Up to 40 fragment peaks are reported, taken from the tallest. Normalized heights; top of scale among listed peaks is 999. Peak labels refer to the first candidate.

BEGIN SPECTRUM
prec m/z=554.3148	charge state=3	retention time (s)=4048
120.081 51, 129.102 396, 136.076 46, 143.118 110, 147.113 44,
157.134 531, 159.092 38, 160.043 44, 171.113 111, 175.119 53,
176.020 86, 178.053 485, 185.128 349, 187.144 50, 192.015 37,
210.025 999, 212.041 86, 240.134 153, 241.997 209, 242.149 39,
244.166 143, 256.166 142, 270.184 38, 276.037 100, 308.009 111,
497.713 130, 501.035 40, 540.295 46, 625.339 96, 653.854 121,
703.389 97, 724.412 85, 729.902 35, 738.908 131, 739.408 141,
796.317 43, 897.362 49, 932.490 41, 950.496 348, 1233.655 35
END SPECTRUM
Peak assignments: y_1-H2O+ = 129.102, y_1+ = 147.113, a_2+ = 157.134, b_2+ = 185.128, y_2+ = 244.166, b_3+ = 256.166, int(AVV) = 270.184, y_11++ = 653.854, y_12++ = 703.389, y_13-H2O++ = 729.902, y_13++ = 738.908, y_13++ 13C = 739.408, y_8-H2O+ = 932.490, y_8+ = 950.496
Assignment: ALAVVEKPIEEHTPK
How sure: very likely
Modified residues: none; Precursor mass error: +1.8 ppm; Share of listed intensity explained: 43%; Bonds covered: 6 of 14; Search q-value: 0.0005; Protein match: Remorin (DBP, O80837); Position in protein: 46-60; Order not fixed by the main ion series: A1-L2, V5-K7, P8-T13

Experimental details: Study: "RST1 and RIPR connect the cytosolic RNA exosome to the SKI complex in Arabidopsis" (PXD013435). The sample was sourced from Arabidopsis thaliana. Flower buds lysed in Tris/NaCl/Triton buffer; anti-GFP (or anti-HA control) magnetic microbead IP on MACS columns; on-bead elution, trypsin digestion; nanoLC-MS/MS on EASY-nLC 1000 with Q Exactive Plus. Sample conditions: strain: Col-0; material: flower buds. Cleaved with trypsin.